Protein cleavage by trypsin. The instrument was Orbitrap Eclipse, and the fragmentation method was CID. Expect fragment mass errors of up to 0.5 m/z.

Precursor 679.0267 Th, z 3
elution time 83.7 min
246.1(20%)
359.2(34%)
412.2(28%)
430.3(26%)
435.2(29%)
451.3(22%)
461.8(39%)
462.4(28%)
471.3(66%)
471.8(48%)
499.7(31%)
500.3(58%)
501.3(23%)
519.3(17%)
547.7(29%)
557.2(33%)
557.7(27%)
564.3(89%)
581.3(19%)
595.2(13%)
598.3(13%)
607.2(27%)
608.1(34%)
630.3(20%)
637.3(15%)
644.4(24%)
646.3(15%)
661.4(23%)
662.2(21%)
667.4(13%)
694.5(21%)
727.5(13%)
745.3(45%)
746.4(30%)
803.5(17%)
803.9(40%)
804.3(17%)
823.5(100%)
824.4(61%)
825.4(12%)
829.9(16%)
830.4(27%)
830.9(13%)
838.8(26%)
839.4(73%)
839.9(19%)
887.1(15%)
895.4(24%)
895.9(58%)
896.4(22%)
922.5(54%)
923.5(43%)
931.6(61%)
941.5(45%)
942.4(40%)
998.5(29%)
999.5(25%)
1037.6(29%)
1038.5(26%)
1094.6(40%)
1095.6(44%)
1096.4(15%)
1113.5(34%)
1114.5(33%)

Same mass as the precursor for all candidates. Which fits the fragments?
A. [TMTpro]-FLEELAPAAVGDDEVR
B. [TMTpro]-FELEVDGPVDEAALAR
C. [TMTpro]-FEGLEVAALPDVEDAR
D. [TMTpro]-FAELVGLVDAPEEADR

Pick B, [TMTpro]-FELEVDGPVDEAALAR.

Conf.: 99%
Fragment matches:
y2 246.1
y3 359.2
y4-H2O or b4++ 412.2
y4 430.3
y9++ 471.3
y10++ 499.7
y5 501.3
y11++ 557.2
b2 581.3
y6 630.3
b9++ 646.3
b3 or b10-H2O++ 694.5
y7 745.3
b12++ 803.9
b4 823.5
b4 isotope 824.4
b13-H2O++ 829.9
b13++ 839.4
b14++ 895.9
b5 922.5
y9 941.5
y10 998.5
b6 1037.6
b7 1094.6
y11 1113.5